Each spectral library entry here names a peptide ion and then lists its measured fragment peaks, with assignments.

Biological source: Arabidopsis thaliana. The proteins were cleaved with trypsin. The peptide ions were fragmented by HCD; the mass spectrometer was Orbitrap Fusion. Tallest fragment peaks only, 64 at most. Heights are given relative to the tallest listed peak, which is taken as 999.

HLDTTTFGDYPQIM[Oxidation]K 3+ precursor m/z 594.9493
102.341 32
106.032 38
108.380 38
110.071 191 imm(H)
112.664 37
119.049 65
119.610 34
120.071 51
120.080 999 imm(F)
123.281 50
127.136 40
129.102 41 y1-H2O
136.075 586 imm(Y)
147.113 98 y1
150.273 50
164.129 48
173.129 62
178.997 48
181.624 263
185.092 70
201.190 49
219.149 111
221.127 78
223.155 113 a2
226.118 238 int PQ
247.145 67
251.151 232 b2
266.630 71
294.149 156 y2
302.517 57
316.676 217 y5^2
320.122 124 int FGD
339.201 124 int PQI
343.232 70 y3-CH4SO
353.185 63
366.179 82 b3
368.139 55
371.709 70
407.231 186 y3
449.215 60 b4-H2O
453.705 77
486.229 62
550.262 172 b5-H2O
568.348 289 y5-CH4SO
625.296 83
632.346 770 y5
633.333 309
651.308 367 b6-H2O
669.320 219 b6
742.409 183
795.401 83 y6
903.466 147
944.510 273
967.452 148 y8
968.452 153 y8+i
988.435 242 b9
1151.505 73 b10
1321.496 67
1325.895 68
1486.886 72
1720.274 68
Conf.: firm

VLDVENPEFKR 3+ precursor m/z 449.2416
102.055 38 imm(E)
106.972 12
112.310 16
120.080 42 imm(F)
127.087 26
129.102 31
142.086 43
169.098 26
175.119 215 y1
181.061 30
181.629 90
182.930 21
183.112 33
183.847 20
185.165 635 a2
187.108 831 int DV-CO
187.127 27
199.071 25
199.108 33 int PE-CO
201.124 121 int LD-CO
213.160 136 b2
215.103 312 int DV
226.082 98 int EN-H2O
227.102 68 int PE
229.118 199 int LD
244.093 63 int EN
286.188 27 y2-NH3
303.214 54 y2
328.188 77 b3
338.693 287 y5^2
343.161 27 int VEN
344.145 98 int DVE
348.810 24
395.715 77 y6^2
442.720 38
451.231 58 y7-H2O^2
451.725 77 y7-NH3^2
458.189 30 int DVEN
460.237 48 y7^2
509.771 55 y8^2
567.286 112 y9^2
579.326 112 y4
580.320 25
623.818 37 y10^2
658.348 26
659.352 46 y5-NH3
676.377 999 y5
745.397 25
773.394 157 y6-NH3
790.419 477 y6
861.766 27
901.452 66 y7-H2O
902.439 156 y7-NH3
919.462 509 y7
1018.531 62 y8
1133.552 48 y9
Conf.: firm

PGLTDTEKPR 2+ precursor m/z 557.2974
84.082 139 imm(K-NH3)
86.097 443 imm(L/I)
94.386 54
96.355 54
101.072 76
110.072 114
120.082 113
127.088 107 a2
129.104 192
136.077 106
143.119 85 int GL-CO
155.084 999 b2
167.081 55
169.136 219
171.115 91 int GL
173.130 103
175.121 224 y1
181.619 160
181.639 214
187.111 351
187.146 66
197.131 125
201.089 108
201.126 59
240.172 111 a3
268.170 375 b3
272.176 412 y2
298.181 61
328.351 64
351.207 144 b4-H2O
373.198 84 y6^2
375.536 58
400.272 235 y3
423.726 165 y7^2
451.277 63
469.064 54
480.268 290 y8^2
484.248 165 b5
491.144 71
495.658 104
499.776 93 y9-H2O^2
508.693 105
508.781 433 y9^2
529.310 105 y4
548.302 422 precursor-H2O^2
589.540 68
630.369 700 y5
715.357 57
726.334 120
745.397 620 y6
816.452 96
828.424 72 y7-H2O
835.432 178
846.446 965 y7
847.436 116
917.506 97
959.533 224 y8
998.546 76 y9-H2O
1016.555 661 y9
Conf.: firm

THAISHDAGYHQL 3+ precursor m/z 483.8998
101.071 108 imm(Q)
110.071 999 imm(H)
136.076 56 imm(Y)
157.133 115
166.061 105
167.093 203
195.088 264
197.128 107
209.103 69 int HA
211.119 93 a2
214.155 61
221.103 56 b2-H2O
222.087 128
225.098 61 int SH
239.114 537 b2
242.150 292 y2-H2O
243.134 185 y2-NH3
259.645 92
260.160 70 y2
266.125 84 int HQ
310.154 161 b3
324.167 87 b6^2
331.156 127
340.129 65
362.183 104
363.680 72
369.509 55
381.681 204 b7^2
397.219 115 y3
401.194 54
403.193 105
429.189 67 int YHQ
444.542 63
445.710 145 b9^2
450.218 63 y12^3
462.719 77
470.717 59 y8^2
476.718 64
492.256 79 b5-H2O
505.722 65 y9-NH3^2
510.267 85 b5
513.244 105
514.271 59
516.221 60
524.246 92
540.747 65
544.216 91
581.773 69
597.782 54 y11-NH3^2
606.294 74 y11^2
617.304 54 y5
652.305 63
671.314 75 y6-NH3
688.341 94 y6
726.348 204
786.340 97 y7-NH3
787.365 69
803.369 108 y7
815.368 77
890.411 85 b9
924.433 63
952.425 84
1025.478 58 a10
1053.471 127 b10
Conf.: firm

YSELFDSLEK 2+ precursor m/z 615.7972
86.096 55 imm(L/I)
91.054 30
102.055 61 imm(E)
119.049 37
120.081 54 imm(F)
129.102 26 y1-H2O
130.086 26 y1-NH3
136.075 999 imm(Y)
136.085 18
147.112 45 y1
173.128 22 int SL-CO
178.086 110
181.633 45
189.086 28 int SE-CO
197.128 36
199.072 39 int SE-H2O
199.180 30
201.123 33 int SL
205.098 18
215.139 45 int EL-CO
216.065 37
217.082 63 int SE
223.083 19
223.108 381 a2
227.175 18
233.092 239 b2-H2O
243.134 51 int EL
251.102 192 b2
258.145 68 y2-H2O
261.159 18 int LF
263.102 24 int FD
276.156 92 y2
298.140 31
312.156 25 int SEL-H2O
330.165 84 int SEL
332.124 23 int FDS-H2O
334.140 21
350.134 42 int FDS
362.135 210 b3-H2O
369.689 20 y6^2
376.188 23 int LFD
380.146 91 b3
389.240 64 y3
445.201 56
458.261 17 y4-H2O
459.220 18
463.217 35 int LFDS
465.229 17
476.271 201 y4
558.283 25
574.250 54
591.297 217 y5
592.266 49
679.292 17
705.343 18
720.358 18 y6-H2O
738.366 512 y6
834.390 18
851.448 356 y7
962.477 72 y8-H2O
980.491 326 y8
1049.503 44 y9-H2O
1067.521 362 y9
1077.507 28
Conf.: firm

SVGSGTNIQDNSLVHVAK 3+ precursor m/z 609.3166
103.957 13
110.523 17
114.091 46
120.081 24
125.533 19
129.102 60 y1-H2O
129.114 15
136.075 21
145.097 37
147.113 32 y1
159.113 999 y3^2
159.124 25
163.749 23
181.629 72
183.150 39
187.108 180 b2
200.140 44 y2-H2O
211.144 25
218.150 79 y2
237.136 29 int VH
268.169 26
317.217 50 y3
382.136 26
399.165 28
400.147 44
454.280 118 y4
495.221 34
502.260 40
512.252 54
513.231 47
553.349 58 y5
595.362 113
600.341 32
748.400 74 y14^2
753.470 53 y7
794.373 28
811.428 59 y16-H2O^2
811.921 81 y16-NH3^2
812.406 48
820.429 192 y16^2
867.511 96 y8
964.499 45
982.535 188 y9
1093.574 96 y10-NH3
1110.603 256 y10
1223.675 71 y11
1602.406 33
Conf.: firm